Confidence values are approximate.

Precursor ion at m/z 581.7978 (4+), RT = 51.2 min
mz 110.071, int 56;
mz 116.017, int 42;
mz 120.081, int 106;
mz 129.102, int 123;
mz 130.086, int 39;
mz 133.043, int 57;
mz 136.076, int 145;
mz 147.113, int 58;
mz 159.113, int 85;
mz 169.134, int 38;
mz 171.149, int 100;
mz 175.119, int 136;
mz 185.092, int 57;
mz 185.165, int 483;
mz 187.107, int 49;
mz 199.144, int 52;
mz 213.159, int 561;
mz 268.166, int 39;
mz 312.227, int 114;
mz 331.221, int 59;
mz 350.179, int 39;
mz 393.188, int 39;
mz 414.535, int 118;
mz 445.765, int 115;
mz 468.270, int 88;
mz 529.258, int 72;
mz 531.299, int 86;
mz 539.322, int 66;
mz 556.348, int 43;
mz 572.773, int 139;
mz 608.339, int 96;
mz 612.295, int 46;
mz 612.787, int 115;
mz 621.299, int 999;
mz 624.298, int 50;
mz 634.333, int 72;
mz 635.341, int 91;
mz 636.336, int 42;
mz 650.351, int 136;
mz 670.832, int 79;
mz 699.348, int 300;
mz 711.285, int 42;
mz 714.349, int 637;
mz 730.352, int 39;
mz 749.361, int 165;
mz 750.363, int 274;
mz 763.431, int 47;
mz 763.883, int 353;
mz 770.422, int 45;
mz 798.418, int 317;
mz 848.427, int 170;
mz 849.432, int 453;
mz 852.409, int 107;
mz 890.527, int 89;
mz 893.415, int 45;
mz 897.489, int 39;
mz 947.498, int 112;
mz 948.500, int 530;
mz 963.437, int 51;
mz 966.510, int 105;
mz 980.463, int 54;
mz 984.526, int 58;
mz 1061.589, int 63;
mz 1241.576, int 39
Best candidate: KPVVDC[Carbamidomethyl]VVSVPSFYTDAERR
Certainty: confident, 99%
PTMs: carbamidomethylation on C6
Chemical formula: C102H162N28O32S
Matched intensity: 51%
Cleavages seen: 11 of 19
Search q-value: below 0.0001
Protein: Heat shock 70 kDa protein 4 (Hspa4, Q61316)
Organism: Mus musculus
Stretches of unproven order: K1-D5, F13-D16, A17-E18
Explained peaks:
mz 110.071, int 56, annotation n/a;
mz 116.017, int 42, annotation n/a;
mz 120.081, int 106, annotation F immonium;
mz 129.102, int 123, annotation n/a;
mz 130.086, int 39, annotation n/a;
mz 133.043, int 57, annotation C(cam) immonium;
mz 136.076, int 145, annotation Y immonium;
mz 147.113, int 58, annotation n/a;
mz 159.113, int 85, annotation internal VS-CO;
mz 169.134, int 38, annotation n/a;
mz 171.149, int 100, annotation internal VV-CO;
mz 175.119, int 136, annotation y1;
mz 185.092, int 57, annotation internal PS;
mz 185.165, int 483, annotation n/a;
mz 187.107, int 49, annotation internal VS;
mz 199.144, int 52, annotation internal VV;
mz 213.159, int 561, annotation n/a;
mz 268.166, int 39, annotation n/a;
mz 312.227, int 114, annotation n/a;
mz 331.221, int 59, annotation y2;
mz 350.179, int 39, annotation b6^2;
mz 393.188, int 39, annotation n/a;
mz 414.535, int 118, annotation y10^3;
mz 445.765, int 115, annotation n/a;
mz 468.270, int 88, annotation n/a;
mz 529.258, int 72, annotation y8^2;
mz 531.299, int 86, annotation y4;
mz 539.322, int 66, annotation b5;
mz 556.348, int 43, annotation n/a;
mz 572.773, int 139, annotation y9^2;
mz 608.339, int 96, annotation n/a;
mz 612.295, int 46, annotation y10-H2O^2;
mz 612.787, int 115, annotation y10-NH3^2;
mz 621.299, int 999, annotation y10^2;
mz 624.298, int 50, annotation n/a;
mz 634.333, int 72, annotation b12^2;
mz 635.341, int 91, annotation n/a;
mz 636.336, int 42, annotation n/a;
mz 650.351, int 136, annotation n/a;
mz 670.832, int 79, annotation y11^2;
mz 699.348, int 300, annotation b6;
mz 711.285, int 42, annotation n/a;
mz 714.349, int 637, annotation y12^2;
mz 730.352, int 39, annotation y6-NH3;
mz 749.361, int 165, annotation n/a;
mz 750.363, int 274, annotation n/a;
mz 763.431, int 47, annotation n/a;
mz 763.883, int 353, annotation y13^2;
mz 770.422, int 45, annotation a7;
mz 798.418, int 317, annotation b7;
mz 848.427, int 170, annotation n/a;
mz 849.432, int 453, annotation n/a;
mz 852.409, int 107, annotation n/a;
mz 890.527, int 89, annotation n/a;
mz 893.415, int 45, annotation y7-NH3;
mz 897.489, int 39, annotation b8;
mz 947.498, int 112, annotation n/a;
mz 948.500, int 530, annotation n/a;
mz 963.437, int 51, annotation n/a;
mz 966.510, int 105, annotation b9-H2O;
mz 980.463, int 54, annotation n/a;
mz 984.526, int 58, annotation b9;
mz 1061.589, int 63, annotation n/a;
mz 1241.576, int 39, annotation n/a
Looks chimeric with: VLVVDQLSMR/2 at m/z 580.33, with b2 (213.159), b3 (312.227), y3 (393.188), y6 (749.361), y7 (848.427), y8 (947.498)

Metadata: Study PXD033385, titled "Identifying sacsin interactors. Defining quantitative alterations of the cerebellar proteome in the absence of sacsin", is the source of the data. Organisms in this study: Homo sapiens and Mus musculus. Sample conditions: strain: C57BL/6; material: cerebellum; genotype: Sacs knockout; extract: whole tissue lysate (8 M urea); method: Orbitrap Exploris 480. Proteins were cut into peptides with trypsin. The technique used to fragment the peptides was HCD.